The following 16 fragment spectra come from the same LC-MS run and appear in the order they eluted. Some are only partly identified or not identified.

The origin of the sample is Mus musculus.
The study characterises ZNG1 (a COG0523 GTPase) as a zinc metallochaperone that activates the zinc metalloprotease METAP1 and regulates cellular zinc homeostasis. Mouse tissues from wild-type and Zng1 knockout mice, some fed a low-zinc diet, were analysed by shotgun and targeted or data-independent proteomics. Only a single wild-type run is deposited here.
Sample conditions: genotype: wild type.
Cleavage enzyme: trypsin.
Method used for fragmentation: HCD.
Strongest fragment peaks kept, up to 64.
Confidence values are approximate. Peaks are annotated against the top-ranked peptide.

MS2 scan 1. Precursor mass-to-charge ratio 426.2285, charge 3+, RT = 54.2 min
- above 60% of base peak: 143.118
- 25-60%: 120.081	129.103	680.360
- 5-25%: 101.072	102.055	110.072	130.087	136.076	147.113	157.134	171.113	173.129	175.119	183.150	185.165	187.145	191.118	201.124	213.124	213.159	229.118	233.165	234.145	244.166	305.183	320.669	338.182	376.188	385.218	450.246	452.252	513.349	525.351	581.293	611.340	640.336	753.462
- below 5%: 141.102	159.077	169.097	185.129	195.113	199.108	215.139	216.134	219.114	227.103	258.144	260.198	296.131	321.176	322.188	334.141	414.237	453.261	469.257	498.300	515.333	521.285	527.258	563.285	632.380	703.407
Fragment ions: Imm-Q = 101.072 | Imm-H = 110.072 | y1-H2O = 129.103 | y1-NH3 = 130.087 | y1 = 147.113 | a2 = 157.134 | b2 = 185.129 | b4^2+ = 219.114 | y4^2+ = 244.166 | y2 = 260.198 | b3 = 322.188
Top hit: LAHDHTDQVIK
Estimated confidence: 85%
Modifications: none | Calculated monoisotopic mass: 1275.6571 Da | Matched intensity: 16%

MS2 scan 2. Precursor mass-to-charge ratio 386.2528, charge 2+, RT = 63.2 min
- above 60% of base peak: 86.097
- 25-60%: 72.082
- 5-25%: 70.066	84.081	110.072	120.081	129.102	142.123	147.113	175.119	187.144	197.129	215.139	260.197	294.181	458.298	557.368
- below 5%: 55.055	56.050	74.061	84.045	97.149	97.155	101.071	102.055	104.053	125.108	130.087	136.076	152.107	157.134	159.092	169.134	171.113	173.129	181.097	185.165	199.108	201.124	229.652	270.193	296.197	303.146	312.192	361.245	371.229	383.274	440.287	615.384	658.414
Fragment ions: Imm-P = 70.066 | Imm-V = 72.082 | Imm-T = 74.061 | Imm-K-NH3 = 84.081 | Imm-L/I = 86.097 | y1-H2O = 129.102 | y1-NH3 = 130.087 | y1 = 147.113 | PT-CO internal = 171.113 | TV-CO internal = 173.129 | PT-H2O internal = 181.097 | a2 = 187.144 | b2-H2O = 197.129 | PT internal = 199.108 | TV internal = 201.124 | b2 = 215.139 | y4^2+ = 229.652 | y2 = 260.197 | PTL-H2O internal = 294.181 | b3-H2O = 296.197 | PTL internal = 312.192 | y3 = 361.245 | y4-H2O = 440.287 | y4 = 458.298 | y5 = 557.368 | y6 = 658.414
Top hit: LTVPTLK
Estimated confidence: 99%
Modifications: none | Calculated monoisotopic mass: 770.4902 Da | Matched intensity: 79% | Protein: X-ray repair cross-complementing protein 6 (Xrcc6, P23475) | Protein's organism: Mus musculus

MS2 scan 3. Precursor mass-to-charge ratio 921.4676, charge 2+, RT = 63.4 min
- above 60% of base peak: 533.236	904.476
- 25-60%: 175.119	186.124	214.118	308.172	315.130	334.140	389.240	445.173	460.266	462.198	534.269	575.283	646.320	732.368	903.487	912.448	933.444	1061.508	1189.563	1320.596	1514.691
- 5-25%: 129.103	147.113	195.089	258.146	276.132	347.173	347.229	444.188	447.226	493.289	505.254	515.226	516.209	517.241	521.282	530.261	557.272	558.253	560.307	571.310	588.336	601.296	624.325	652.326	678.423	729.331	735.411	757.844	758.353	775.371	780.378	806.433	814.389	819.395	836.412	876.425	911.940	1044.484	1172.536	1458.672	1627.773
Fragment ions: y1-H2O = 129.103 | y1 = 147.113 | y2-NH3 = 258.146 | b3 = 308.172 | y4 = 505.254 | b12-H2O^2+ = 575.283 | b16-H2O^2+ = 775.371 | y16^2+ = 836.412 | y8 = 903.487 | prec-H2O^2+ = 912.448
Top hit: VAHGTLSDSALDAVETQK
Estimated confidence: 90%
Modifications: none | Calculated monoisotopic mass: 1840.9167 Da | Matched intensity: 14% | Protein: Germinal-center associated nuclear protein (Mcm3ap, Q9WUU9) | Protein's organism: Mus musculus

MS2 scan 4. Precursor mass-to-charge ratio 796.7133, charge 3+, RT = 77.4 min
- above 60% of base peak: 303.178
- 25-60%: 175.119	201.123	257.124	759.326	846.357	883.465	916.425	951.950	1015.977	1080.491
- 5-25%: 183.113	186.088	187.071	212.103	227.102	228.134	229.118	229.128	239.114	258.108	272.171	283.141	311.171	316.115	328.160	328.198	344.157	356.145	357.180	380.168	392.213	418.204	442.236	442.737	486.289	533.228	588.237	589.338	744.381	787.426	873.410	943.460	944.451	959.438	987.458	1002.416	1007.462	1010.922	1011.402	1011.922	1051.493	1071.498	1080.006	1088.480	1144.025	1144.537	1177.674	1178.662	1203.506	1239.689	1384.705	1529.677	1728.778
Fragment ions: a2 = 201.123 | b2 = 229.118 | b3 = 357.180 | y17-NH3^2+ = 943.460 | y17^2+ = 951.950 | y18-H2O^2+ = 1007.462 | y19-H2O^2+ = 1071.498 | y19^2+ = 1080.491 | y13 = 1384.705
Top hit: DLQEPEEYSAGDLDHDLSVKK
Estimated confidence: 60%

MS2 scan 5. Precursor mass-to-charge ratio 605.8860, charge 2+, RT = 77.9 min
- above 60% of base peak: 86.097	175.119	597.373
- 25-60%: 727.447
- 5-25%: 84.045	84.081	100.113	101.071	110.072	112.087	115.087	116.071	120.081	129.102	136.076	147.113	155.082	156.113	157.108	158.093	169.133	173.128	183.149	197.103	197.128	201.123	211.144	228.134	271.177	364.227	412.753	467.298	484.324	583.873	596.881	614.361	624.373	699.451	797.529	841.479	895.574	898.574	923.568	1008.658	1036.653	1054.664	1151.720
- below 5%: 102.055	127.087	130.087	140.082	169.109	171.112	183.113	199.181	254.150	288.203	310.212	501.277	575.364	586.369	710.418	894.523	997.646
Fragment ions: Imm-L/I = 86.097 | Imm-R-NH3 = 112.087 | y1-H2O = 157.108 | y1-NH3 = 158.093 | PV-CO internal = 169.133 | VT-CO internal = 173.128 | y1 = 175.119 | VT-H2O internal = 183.113 | LP-CO internal = 183.149 | b2-NH3 = 197.103 | PV internal = 197.128 | VT internal = 201.123 | LP internal = 211.144 | y2-NH3 = 271.177 | y2 = 288.203 | LPV internal = 310.212 | b7^2+ = 364.227 | b8^2+ = 412.753 | y4-NH3 = 467.298 | y4 = 484.324 | b5 = 501.277 | a6 = 586.369 | prec-H2O^2+ = 596.881 | prec-NH3^2+ = 597.373 | b6 = 614.361 | a7 = 699.451 | b7-NH3 = 710.418 | b7 = 727.447 | y7 = 797.529 | a9 = 895.574 | y8 = 898.574 | b9 = 923.568 | y9 = 997.646 | a10 = 1008.658 | b10 = 1036.653 | y10 = 1054.664
Top hit: RGVTSILPVLR
Estimated confidence: 99%
Modifications: none | Calculated monoisotopic mass: 1209.7557 Da | Matched intensity: 76% | Protein: Stalled ribosome sensor GCN1 (Gcn1, E9PVA8) | Protein's organism: Mus musculus

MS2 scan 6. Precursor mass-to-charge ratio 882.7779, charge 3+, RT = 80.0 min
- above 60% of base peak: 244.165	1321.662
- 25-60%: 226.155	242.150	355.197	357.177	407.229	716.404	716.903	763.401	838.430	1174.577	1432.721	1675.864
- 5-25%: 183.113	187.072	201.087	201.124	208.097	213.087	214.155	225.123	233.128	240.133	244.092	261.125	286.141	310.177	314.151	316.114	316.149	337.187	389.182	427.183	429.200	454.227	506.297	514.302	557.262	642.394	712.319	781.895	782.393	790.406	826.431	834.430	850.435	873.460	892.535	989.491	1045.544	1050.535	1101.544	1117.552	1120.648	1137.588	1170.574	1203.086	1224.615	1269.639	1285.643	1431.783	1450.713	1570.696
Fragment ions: TV-H2O internal = 183.113 | DA internal = 187.072 | AE internal = 201.087 | TV internal = 201.124 | a2 = 214.155 | b2-NH3 = 225.123 | y2-H2O = 226.155 | YP-CO internal = 233.128 | b2 = 242.150 | QD internal = 244.092 | y2 = 244.165 | YP internal = 261.125 | DAE internal = 316.114 | LDS internal = 316.149 | PKE-H2O internal = 337.187 | PKE internal = 355.197 | b3 = 357.177 | y3 = 407.229 | DAEL internal = 429.200 | y4 = 506.297 | b5 = 557.262 | y15^2+ = 838.430 | y7 = 850.435 | y19^2+ = 1045.544 | y9 = 1050.535 | y20-NH3^2+ = 1101.544 | y10 = 1137.588 | y22^2+ = 1203.086 | y11 = 1224.615 | y12 = 1321.662 | y13-H2O = 1432.721 | y13 = 1450.713 | y15 = 1675.864
Top hit: LQDAELDSVPKEPSSTVNTEVYPK
Estimated confidence: 99%
Modifications: none | Calculated monoisotopic mass: 2645.3072 Da | Matched intensity: 64% | Protein: Synaptosomal-associated protein 29 (Snap29, Q9ERB0) | Protein's organism: Mus musculus

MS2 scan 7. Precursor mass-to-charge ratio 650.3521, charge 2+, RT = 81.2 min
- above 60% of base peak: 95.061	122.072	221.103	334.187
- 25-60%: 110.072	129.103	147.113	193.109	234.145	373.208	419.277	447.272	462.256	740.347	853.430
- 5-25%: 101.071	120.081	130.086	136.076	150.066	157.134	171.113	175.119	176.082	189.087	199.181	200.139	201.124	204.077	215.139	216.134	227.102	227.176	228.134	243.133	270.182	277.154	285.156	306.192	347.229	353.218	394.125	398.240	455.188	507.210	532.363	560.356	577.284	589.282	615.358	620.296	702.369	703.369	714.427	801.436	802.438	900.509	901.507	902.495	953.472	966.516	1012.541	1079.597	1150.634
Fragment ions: Imm-Q = 101.071 | y1-H2O = 129.103 | y1-NH3 = 130.086 | y1 = 147.113 | a2 = 157.134 | y2-H2O = 216.134 | y2 = 234.145 | y3 = 347.229 | b4 = 353.218 | y4 = 462.256 | b9 = 953.472
Top hit: AIPAQNSRDLSK
Estimated confidence: 90%
Modifications: none | Calculated monoisotopic mass: 1298.6943 Da | Matched intensity: 17% | Protein: GAS2-like protein 3 (Gas2l3, Q3UWW6) | Protein's organism: Mus musculus
Probably co-isolated: LGVQVVITDPEK (2+, m/z 649.37): b2 = 171.113 | b3 = 270.182 | y3 = 373.208 | b4 = 398.240 | y5 = 589.282 | y6 = 702.369 | y7 = 801.436 | y8 = 900.509

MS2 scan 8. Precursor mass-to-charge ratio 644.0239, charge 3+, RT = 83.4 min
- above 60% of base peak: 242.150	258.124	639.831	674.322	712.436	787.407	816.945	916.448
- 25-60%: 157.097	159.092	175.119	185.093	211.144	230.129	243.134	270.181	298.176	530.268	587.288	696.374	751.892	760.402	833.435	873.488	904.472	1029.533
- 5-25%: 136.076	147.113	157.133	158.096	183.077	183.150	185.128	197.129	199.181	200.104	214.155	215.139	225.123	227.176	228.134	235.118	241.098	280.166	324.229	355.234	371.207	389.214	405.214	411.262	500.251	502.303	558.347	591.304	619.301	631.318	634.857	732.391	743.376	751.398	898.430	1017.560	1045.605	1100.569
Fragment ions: a2 = 157.097 | y1 = 175.119 | b2 = 185.093 | a3 = 270.181 | b3-H2O = 280.166 | b3 = 298.176 | PLL internal = 324.229 | LLQ internal = 355.234 | b4 = 411.262 | y4 = 558.347 | y9^2+ = 591.304 | y10-NH3^2+ = 631.318 | y10^2+ = 639.831 | y11^2+ = 696.374 | y12-H2O^2+ = 751.398 | y12-NH3^2+ = 751.892 | y12^2+ = 760.402 | y13^2+ = 816.945 | y14^2+ = 873.488
Top hit: SPLLQLPHIEEDNLRR
Estimated confidence: 99%
Modifications: none | Calculated monoisotopic mass: 1929.0432 Da | Matched intensity: 35% | Protein: Translocation protein SEC63 homolog (Sec63, Q8VHE0) | Protein's organism: Mus musculus
Probably co-isolated: WAIELSGPGGGSR (2+, m/z 643.83): b2 = 258.124 | b3 = 371.207 | b4 = 500.251 | y6 = 530.268 | y7 = 587.288 | y8 = 674.322 | y9 = 787.407 | y10 = 916.448 | y11 = 1029.533 | y12 = 1100.569

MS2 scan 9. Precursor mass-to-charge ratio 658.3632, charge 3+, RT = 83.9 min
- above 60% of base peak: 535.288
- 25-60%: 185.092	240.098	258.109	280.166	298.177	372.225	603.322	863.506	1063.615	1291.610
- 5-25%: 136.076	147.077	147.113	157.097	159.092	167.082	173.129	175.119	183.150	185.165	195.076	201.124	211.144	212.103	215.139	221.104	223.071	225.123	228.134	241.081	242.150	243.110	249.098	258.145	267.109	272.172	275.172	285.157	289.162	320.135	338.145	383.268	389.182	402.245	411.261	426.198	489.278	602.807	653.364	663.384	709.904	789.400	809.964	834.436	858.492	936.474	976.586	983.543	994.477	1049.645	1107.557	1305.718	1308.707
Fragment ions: Imm-Y = 136.076 | y1 = 147.113 | b2-H2O = 240.098 | b2-NH3 = 241.081 | b2 = 258.109 | y2-NH3 = 258.145 | y2 = 275.172 | PSL-H2O internal = 280.166 | PSL internal = 298.177 | PYQ internal = 389.182 | PSLL internal = 411.261 | y4 = 535.288 | y11^2+ = 653.364 | y5 = 663.384 | y12^2+ = 709.904 | y14^2+ = 809.964 | y15^2+ = 858.492 | y7 = 863.506 | y8 = 976.586 | y9 = 1063.615 | y11 = 1305.718
Top hit: EQPSLLNQSLSLKPYQK
Estimated confidence: 99%
Modifications: none | Calculated monoisotopic mass: 1972.0629 Da | Matched intensity: 44% | Protein: SWI/SNF-related matrix-associated actin-dependent regulator of chromatin subfamily A containing DEAD/H box 1 (Smarcad1, Q04692) | Protein's organism: Mus musculus

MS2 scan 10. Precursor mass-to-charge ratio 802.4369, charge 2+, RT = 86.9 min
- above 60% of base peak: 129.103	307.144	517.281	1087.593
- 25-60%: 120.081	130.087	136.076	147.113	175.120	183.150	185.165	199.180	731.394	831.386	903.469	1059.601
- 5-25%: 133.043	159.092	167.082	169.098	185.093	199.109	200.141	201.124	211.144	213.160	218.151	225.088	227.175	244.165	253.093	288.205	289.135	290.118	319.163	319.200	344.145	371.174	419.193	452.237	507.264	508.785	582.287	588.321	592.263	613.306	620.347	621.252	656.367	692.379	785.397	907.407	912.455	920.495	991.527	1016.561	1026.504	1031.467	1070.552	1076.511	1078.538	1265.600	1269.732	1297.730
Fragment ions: Imm-F = 120.081 | y1-H2O = 129.103 | y1-NH3 = 130.087 | Imm-C(cam) = 133.043 | y1 = 147.113 | y2-H2O = 289.135 | y2-NH3 = 290.118 | y2 = 307.144 | PLC[Carbamidomethyl] internal = 371.174 | b8^2+ = 452.237 | b9^2+ = 508.785 | y4 = 517.281 | y5 = 588.321 | b8 = 903.469 | b9 = 1016.561 | a10 = 1059.601 | b10 = 1087.593 | a12 = 1269.732 | b12 = 1297.730
Top hit: RGAQFLTELAPLC[Carbamidomethyl]K
Estimated confidence: 90%
Modifications: carbamidomethylation on C13 | Calculated monoisotopic mass: 1602.8552 Da | Matched intensity: 50% | Protein: Protein Abitram (Abitram, Q80ZQ9) | Protein's organism: Mus musculus

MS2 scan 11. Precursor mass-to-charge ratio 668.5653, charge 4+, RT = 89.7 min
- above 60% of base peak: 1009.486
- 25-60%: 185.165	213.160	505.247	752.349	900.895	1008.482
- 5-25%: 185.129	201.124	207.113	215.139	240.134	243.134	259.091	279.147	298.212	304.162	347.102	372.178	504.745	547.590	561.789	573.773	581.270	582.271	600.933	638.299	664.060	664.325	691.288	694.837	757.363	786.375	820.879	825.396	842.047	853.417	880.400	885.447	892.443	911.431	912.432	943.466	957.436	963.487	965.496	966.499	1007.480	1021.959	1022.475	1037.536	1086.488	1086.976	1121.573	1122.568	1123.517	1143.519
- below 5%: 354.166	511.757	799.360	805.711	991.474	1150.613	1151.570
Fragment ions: no ion series assigned
Top hit: no peptide assigned

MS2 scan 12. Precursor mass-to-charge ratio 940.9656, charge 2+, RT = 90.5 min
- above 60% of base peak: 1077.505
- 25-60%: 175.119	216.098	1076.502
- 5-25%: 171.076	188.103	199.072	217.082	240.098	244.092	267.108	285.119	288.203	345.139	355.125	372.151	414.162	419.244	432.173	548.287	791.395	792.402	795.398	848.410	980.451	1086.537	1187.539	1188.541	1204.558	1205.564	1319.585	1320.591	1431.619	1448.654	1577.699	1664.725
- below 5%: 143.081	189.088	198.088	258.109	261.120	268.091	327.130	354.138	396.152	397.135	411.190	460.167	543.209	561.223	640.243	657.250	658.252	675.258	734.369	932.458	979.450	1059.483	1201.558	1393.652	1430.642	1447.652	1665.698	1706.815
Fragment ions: y1 = 175.119 | b4 = 411.190 | b7 = 795.398 | prec-NH3^2+ = 932.458 | y10 = 1086.537 | y11 = 1201.558 | b13 = 1393.652 | b16 = 1706.815
Top hit: [Gln->pyro-Glu]-QGELLRDPAQC[Carbamidomethyl]AAIAER
Estimated confidence: 90%
Modifications: cyclisation to pyroglutamate on the N-terminus and carbamidomethylation on C11 | Calculated monoisotopic mass: 1879.9210 Da | Matched intensity: 14% | Protein: NudC domain-containing protein 1 (Nudcd1, Q6PIP5) | Protein's organism: Mus musculus

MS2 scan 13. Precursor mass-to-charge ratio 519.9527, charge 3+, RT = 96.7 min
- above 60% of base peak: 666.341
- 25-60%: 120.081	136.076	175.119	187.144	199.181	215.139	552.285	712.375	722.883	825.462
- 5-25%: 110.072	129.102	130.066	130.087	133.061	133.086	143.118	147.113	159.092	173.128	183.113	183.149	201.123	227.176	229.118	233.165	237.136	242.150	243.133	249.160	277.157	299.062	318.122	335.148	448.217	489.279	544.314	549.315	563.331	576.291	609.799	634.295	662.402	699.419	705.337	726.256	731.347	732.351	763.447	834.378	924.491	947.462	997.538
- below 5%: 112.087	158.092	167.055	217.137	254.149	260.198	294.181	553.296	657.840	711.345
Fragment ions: Imm-R-NH3 = 112.087 | y1-NH3 = 158.092 | y1 = 175.119 | a2 = 199.181 | b2 = 227.176 | y2-NH3 = 318.122 | y2 = 335.148 | y8^2+ = 552.285 | y4 = 576.291 | y9^2+ = 609.799 | y10^2+ = 666.341 | y5 = 705.337 | y11^2+ = 722.883 | y6 = 834.378 | y7 = 947.462
Top hit: LLLDRLEEQIC[Carbamidomethyl]R
Estimated confidence: 99%
Modifications: carbamidomethylation on C11 | Calculated monoisotopic mass: 1556.8345 Da | Matched intensity: 35%

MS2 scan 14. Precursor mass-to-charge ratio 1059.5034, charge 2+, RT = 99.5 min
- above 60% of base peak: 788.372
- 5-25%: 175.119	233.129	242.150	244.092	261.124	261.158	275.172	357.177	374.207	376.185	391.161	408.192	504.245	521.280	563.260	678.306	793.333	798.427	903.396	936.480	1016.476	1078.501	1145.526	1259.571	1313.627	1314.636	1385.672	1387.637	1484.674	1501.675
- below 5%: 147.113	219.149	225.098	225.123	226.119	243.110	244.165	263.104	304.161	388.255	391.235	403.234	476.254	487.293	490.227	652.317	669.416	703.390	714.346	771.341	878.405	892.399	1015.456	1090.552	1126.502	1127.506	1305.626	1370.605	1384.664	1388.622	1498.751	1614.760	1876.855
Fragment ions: y1 = 175.119 | b2-NH3 = 225.123 | PQ internal = 226.119 | b2 = 242.150 | NQ internal = 243.110 | QD internal = 244.092 | FL internal = 261.158 | DF internal = 263.104 | y2 = 304.161 | b3 = 357.177 | DFL internal = 376.185 | QDF internal = 391.161 | y3 = 403.234 | a4 = 476.254 | DFLN internal = 490.227 | b4 = 504.245 | y4 = 563.260 | b6-NH3 = 714.346 | y6-NH3 = 771.341 | y6 = 788.372 | y7 = 903.396 | y8 = 1016.476 | y9-H2O = 1127.506 | y9 = 1145.526 | y10 = 1259.571 | y11-NH3 = 1370.605 | y11 = 1387.637 | y12 = 1501.675 | y13 = 1614.760 | y15 = 1876.855
Top hit: IQDFLNQNELDPQC[Carbamidomethyl]VER
Estimated confidence: 99%
Modifications: carbamidomethylation on C14 | Calculated monoisotopic mass: 2116.9848 Da | Matched intensity: 61% | Protein: ATP-binding cassette sub-family C member 3 (Abcc3, B2RX12) | Protein's organism: Mus musculus

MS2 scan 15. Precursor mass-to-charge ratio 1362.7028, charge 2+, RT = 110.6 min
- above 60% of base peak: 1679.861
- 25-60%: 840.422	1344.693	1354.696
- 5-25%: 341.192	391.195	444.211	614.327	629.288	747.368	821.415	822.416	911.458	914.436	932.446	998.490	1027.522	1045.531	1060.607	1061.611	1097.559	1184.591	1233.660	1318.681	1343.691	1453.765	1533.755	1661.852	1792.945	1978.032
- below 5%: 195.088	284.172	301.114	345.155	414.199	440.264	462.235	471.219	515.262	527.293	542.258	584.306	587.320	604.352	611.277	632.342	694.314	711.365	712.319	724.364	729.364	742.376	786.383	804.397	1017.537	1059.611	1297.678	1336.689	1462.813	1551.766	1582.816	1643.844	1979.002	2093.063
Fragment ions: GH internal = 195.088 | y2 = 284.172 | DGQ internal = 301.114 | y3 = 341.192 | b4 = 391.195 | LDGQ internal = 414.199 | y4 = 440.264 | b5 = 462.235 | y5 = 527.293 | y6 = 614.327 | b7 = 632.342 | b8 = 747.368 | b9-H2O = 786.383 | y8-H2O = 822.416 | y8 = 840.422 | y9 = 911.458 | b10-H2O = 914.436 | b10 = 932.446 | y10 = 998.490 | a11 = 1017.537 | b11-H2O = 1027.522 | b11 = 1045.531 | y11 = 1097.559 | y12 = 1184.591 | y13 = 1297.678 | y14-H2O = 1336.689 | y14 = 1354.696 | y15 = 1453.765 | y16 = 1582.816 | y17-H2O = 1661.852 | y17 = 1679.861 | y18 = 1792.945 | y20 = 1978.032 | y21 = 2093.063
Top hit: FGVSAGLDGQIPEVGLSVSAPESSVGHK
Estimated confidence: 99%
Modifications: none | Calculated monoisotopic mass: 2723.3766 Da | Matched intensity: 67% | Protein: AHNAK nucleoprotein (Ahnak, E9Q616) | Protein's organism: Mus musculus

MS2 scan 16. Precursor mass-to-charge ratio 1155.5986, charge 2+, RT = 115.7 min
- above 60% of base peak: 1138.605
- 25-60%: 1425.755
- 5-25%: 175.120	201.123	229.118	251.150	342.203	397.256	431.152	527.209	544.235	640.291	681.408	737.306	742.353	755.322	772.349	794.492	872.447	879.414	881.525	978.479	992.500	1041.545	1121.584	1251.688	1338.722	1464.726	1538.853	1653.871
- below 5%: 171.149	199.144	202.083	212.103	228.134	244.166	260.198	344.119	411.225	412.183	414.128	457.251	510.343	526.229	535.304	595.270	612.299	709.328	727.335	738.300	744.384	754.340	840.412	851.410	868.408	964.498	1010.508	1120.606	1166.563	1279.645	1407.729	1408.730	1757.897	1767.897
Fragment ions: a2 = 201.123 | SN internal = 202.083 | NL internal = 228.134 | b2 = 229.118 | LH internal = 251.150 | y2 = 260.198 | b3 = 342.203 | NND internal = 344.119 | y3 = 397.256 | b4-H2O = 411.225 | SNND internal = 431.152 | y4 = 510.343 | b6-NH3 = 640.291 | y6 = 681.408 | b7-H2O = 754.340 | b7-NH3 = 755.322 | b7 = 772.349 | y7 = 794.492 | b8-NH3 = 868.408 | y8 = 881.525 | y9 = 1041.545 | y10-H2O = 1120.606 | y10-NH3 = 1121.584 | y10 = 1138.605 | y11 = 1251.688 | y12 = 1338.722 | y13-H2O = 1407.729 | y13-NH3 = 1408.730 | y13 = 1425.755 | y14 = 1538.853 | y15 = 1653.871 | y16 = 1767.897
Top hit: LDLSNNDISSLPC[Carbamidomethyl]SLGNLHLK
Estimated confidence: 99%
Modifications: carbamidomethylation on C13 | Calculated monoisotopic mass: 2309.1685 Da | Matched intensity: 66% | Protein: Leucine-rich repeat-containing protein 40 (Lrrc40, Q9CRC8) | Protein's organism: Mus musculus